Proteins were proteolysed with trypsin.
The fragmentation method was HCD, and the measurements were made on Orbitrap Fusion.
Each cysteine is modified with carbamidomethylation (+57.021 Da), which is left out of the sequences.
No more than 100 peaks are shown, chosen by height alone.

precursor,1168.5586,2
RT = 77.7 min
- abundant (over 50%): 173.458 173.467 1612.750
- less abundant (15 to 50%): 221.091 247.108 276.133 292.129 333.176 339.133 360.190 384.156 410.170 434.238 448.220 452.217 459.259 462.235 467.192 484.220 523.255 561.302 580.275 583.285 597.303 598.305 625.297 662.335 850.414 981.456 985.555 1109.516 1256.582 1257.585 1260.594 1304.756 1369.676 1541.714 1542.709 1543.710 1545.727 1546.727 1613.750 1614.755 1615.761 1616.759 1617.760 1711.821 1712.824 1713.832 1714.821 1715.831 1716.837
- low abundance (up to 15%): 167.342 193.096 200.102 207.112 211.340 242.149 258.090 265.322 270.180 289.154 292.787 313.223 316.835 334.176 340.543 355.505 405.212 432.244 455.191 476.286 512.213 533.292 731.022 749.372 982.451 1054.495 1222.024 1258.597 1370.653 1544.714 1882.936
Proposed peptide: YGYAGLVAGDIFQMTSETVADK
Match confidence: very high
PTMs: none
Calculated monoisotopic mass: 2335.1042 Da
Precursor mass error: -0.7 ppm
Matched intensity: 50%
Backbone bonds with an ion: 17 of 21
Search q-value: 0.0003
Neutral mass: 2335.103 Da
Order not shown by the fragments: Y1-G2, G9-D10, A20-K22
Fragment annotation: 193.096 (a2+), 221.091 (b2+), 242.149 (int. AGL), 270.180 (int. GLV), 292.129 (int. GYA), 333.176 (y3+), 334.176 (y3+ isotope), 384.156 (b3+), 405.212 (int. YAGL), 432.244 (y4+), 455.191 (b4+), 484.220 (a5+), 512.213 (b5+), 533.292 (y5+), 597.303 (a6+), 598.305 (a6+ isotope), 625.297 (b6+), 662.335 (y6+), 749.372 (y7+), 850.414 (y8+), 981.456 (y9+), 982.451 (y9+ isotope), 1109.516 (y10+), 1256.582 (y11+), 1257.585 (y11+ isotope), 1258.597 (y11+ 2nd isotope), 1369.676 (y12+), 1541.714 (y14+), 1542.709 (y14+ isotope), 1543.710 (y14+ 2nd isotope), 1544.714 (y14+ 3rd isotope), 1612.750 (y15+), 1613.750 (y15+ isotope), 1614.755 (y15+ 2nd isotope), 1615.761 (y15+ 3rd isotope), 1711.821 (y16+), 1712.824 (y16+ isotope), 1713.832 (y16+ 2nd isotope), 1714.821 (y16+ 3rd isotope)